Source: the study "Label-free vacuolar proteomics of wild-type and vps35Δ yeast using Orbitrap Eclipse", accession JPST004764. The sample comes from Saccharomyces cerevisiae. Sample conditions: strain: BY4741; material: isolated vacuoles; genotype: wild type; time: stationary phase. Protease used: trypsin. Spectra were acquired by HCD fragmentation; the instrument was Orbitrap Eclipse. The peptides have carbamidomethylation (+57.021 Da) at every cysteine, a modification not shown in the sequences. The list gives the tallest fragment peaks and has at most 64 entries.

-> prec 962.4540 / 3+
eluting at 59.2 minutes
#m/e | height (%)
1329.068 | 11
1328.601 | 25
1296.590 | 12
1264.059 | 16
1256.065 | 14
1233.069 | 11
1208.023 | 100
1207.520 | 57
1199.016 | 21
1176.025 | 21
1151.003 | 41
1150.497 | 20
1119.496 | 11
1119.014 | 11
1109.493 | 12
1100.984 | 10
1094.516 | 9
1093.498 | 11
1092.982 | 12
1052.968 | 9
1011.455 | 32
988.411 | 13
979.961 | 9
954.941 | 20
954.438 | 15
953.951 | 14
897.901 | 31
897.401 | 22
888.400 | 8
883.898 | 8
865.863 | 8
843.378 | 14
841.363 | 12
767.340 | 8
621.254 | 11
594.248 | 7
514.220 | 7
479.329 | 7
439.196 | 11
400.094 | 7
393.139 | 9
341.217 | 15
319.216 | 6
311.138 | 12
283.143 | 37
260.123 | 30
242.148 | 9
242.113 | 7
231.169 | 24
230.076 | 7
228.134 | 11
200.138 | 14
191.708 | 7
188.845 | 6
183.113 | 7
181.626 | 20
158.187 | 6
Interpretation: YFQSM[+15.9949]PYHVDHTTGLIDYDNLQVL
Assignment confidence: 0.90
PTMs: oxidation on M5
Molecular formula: C131H189N31O41S
Monoisotopic mass: 2884.3378 Da
Precursor error: +0.8 ppm
Bond coverage: 9 of 23
Protein's organism: Saccharomyces cerevisiae
Stretches of unproven order: Y1-F2, S4-L15, I16-D17, V23-L24
Peak assignments: y2 at 231.169, b2 at 311.138, b3 at 439.196, b15++ at 897.401, b17++ at 1011.455, b18++ at 1092.982, b19++ at 1150.497, b20++ at 1207.520, b21++ at 1264.059, y3-H2O at 341.217, b15-H2O++ at 888.400, b20-NH3++ at 1199.016, a2 at 283.143, internal-TTG-H2O at 242.113, internal-TTG at 260.123, internal-YDN at 393.139, b15++ isotope at 897.901, b19++ isotope at 1151.003, b20++ isotope at 1208.023